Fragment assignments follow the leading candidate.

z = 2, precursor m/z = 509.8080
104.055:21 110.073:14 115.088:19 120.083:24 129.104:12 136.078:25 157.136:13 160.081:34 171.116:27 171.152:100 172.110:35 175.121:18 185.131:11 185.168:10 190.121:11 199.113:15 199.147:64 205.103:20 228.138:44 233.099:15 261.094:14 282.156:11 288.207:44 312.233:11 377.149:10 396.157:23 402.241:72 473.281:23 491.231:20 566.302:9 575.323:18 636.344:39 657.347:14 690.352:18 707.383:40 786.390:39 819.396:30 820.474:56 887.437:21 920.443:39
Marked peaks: y4 (402.241), y5 (473.281), y6 (636.344), y7 (707.383), y8 (820.474), b2 (199.147), b3 (312.233), y1-H2O (129.104), y5-H2O++ (228.138), y7-NH3 (690.352), a2 (171.152), Imm-Y (136.078)
Assignment: VVLAYAPSAK
ID confidence: good
Monoisotopic mass: 1017.5859 Da; Error: +15.3 ppm; Bonds covered: 5 of 9; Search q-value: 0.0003; Protein match: 5-deoxy-glucuronate isomerase (iolB, A0A1D2LCL4); Measured neutral mass: 1017.601 Da; Residues the ladder does not order: P7-K10

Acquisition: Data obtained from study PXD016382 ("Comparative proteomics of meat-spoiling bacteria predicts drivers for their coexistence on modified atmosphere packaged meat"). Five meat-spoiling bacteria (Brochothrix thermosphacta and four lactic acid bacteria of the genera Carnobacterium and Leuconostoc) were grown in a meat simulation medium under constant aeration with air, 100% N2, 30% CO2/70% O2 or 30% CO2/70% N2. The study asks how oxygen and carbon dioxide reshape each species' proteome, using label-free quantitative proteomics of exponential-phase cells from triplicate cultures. Digest: trypsin. Instrument and fragmentation method: Q Exactive HF-X, HCD.